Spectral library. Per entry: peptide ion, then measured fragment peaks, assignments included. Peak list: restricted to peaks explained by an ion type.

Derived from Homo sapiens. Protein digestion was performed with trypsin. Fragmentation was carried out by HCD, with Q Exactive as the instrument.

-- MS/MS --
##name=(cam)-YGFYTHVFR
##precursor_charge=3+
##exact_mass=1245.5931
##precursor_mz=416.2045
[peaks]
110.071 (191) imm(H)
120.081 (328) imm(F)
136.076 (999) imm(Y)
158.092 (20) y_1-NH3
175.119 (150) y_1
177.102 (280) internal GF-CO
193.097 (855) a_1
205.097 (118) internal GF
209.139 (34) internal HV-CO
211.118 (16) internal TH-CO
237.125 (28) internal YT-CO
237.133 (32) internal HV
239.113 (69) internal TH
250.117 (14) a_2
265.117 (30) internal YT
278.113 (49) b_2
279.660 (236) y_4 2+
283.143 (69) internal FY-CO
305.161 (29) y_2-NH3
311.139 (20) internal FY
321.179 (29) y_5-H2O 2+
322.187 (155) y_2
330.184 (140) y_5 2+
338.181 (47) internal THV
368.160 (21) internal GFY
402.175 (34) internal YTH
402.711 (30) y_6-H2O 2+
404.229 (17) y_3-NH3
411.716 (102) y_6 2+
421.255 (278) y_3
425.182 (15) b_3
476.245 (18) y_7-H2O 2+
485.250 (38) y_7 2+
501.244 (21) internal YTHV
513.760 (37) y_8 2+
541.287 (28) y_4-NH3
558.314 (331) y_4
641.352 (25) y_5-H2O
642.340 (22) y_5-NH3
659.361 (406) y_5
804.414 (29) y_6-H2O
822.425 (268) y_6
Assignment confidence: 90%

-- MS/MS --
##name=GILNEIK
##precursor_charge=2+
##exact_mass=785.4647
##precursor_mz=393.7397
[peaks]
129.102 (82) y_1-H2O
130.086 (55) y_1-NH3
143.118 (999) a_2
147.113 (107) y_1
171.113 (130) b_2
200.139 (11) internal LN-CO
216.097 (13) internal NE-CO
226.082 (12) internal NE-H2O
228.134 (154) internal LN
242.186 (16) y_2-H2O
244.093 (104) internal NE
260.197 (156) y_2
339.165 (14) internal LNE-H2O
357.177 (355) internal LNE
371.229 (68) y_3-H2O
389.239 (42) y_3
470.261 (32) internal ILNE
486.256 (46) y_4-NH3
503.282 (158) y_4
599.342 (21) y_5-NH3
616.367 (447) y_5
Assignment confidence: 99%

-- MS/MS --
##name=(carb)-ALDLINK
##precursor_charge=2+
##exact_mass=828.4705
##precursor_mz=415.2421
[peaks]
101.108 (13) imm(K)
115.050 (553) b_1
129.102 (381) y_1-H2O
130.086 (87) y_1-NH3
147.113 (188) y_1
199.180 (65) internal LI-CO
200.139 (50) a_2
201.123 (249) internal LD-CO
227.175 (45) internal LI
228.134 (181) b_2
229.118 (450) internal LD
243.145 (113) y_2-H2O
244.129 (233) y_2-NH3
261.156 (999) y_2
341.218 (39) internal LIN
342.202 (385) internal LDL
343.161 (123) b_3
356.228 (14) y_3-H2O
357.213 (63) y_3-NH3
374.240 (388) y_3
455.287 (21) internal LDLI
456.243 (54) b_4
470.298 (18) y_4-NH3
487.324 (333) y_4
584.342 (45) y_5-H2O
585.326 (72) y_5-NH3
602.351 (911) y_5
697.424 (13) y_6-H2O
698.406 (13) y_6-NH3
715.435 (300) y_6
Assignment confidence: 85%

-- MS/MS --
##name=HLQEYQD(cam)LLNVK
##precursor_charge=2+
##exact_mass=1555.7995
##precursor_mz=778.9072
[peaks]
110.072 (999) imm(H)
129.102 (131) y_1-H2O
130.086 (144) y_1-NH3
136.076 (488) imm(Y)
147.113 (297) y_1
186.123 (45) internal NV-CO
214.119 (44) internal NV
223.155 (863) a_2
228.135 (74) internal LN
246.181 (66) y_2
251.150 (800) b_2
258.108 (145) internal QE
258.145 (44) internal D(cam)L-CO
286.138 (49) internal D(cam)L
343.197 (177) y_3-NH3
360.224 (302) y_3
361.196 (360) b_3-H2O
371.192 (131) internal LQE
379.210 (54) b_3
473.305 (128) y_4
486.213 (295) b_7 2+
508.248 (77) b_4
643.319 (52) a_5
671.315 (61) b_5
799.374 (221) b_6
886.490 (45) y_7
971.422 (363) b_7
1049.559 (72) y_8
1084.505 (293) b_8
1178.587 (51) y_9
1197.595 (52) b_9
1289.625 (136) y_10-NH3
1306.648 (185) y_10
1311.613 (73) b_10
Assignment confidence: 90%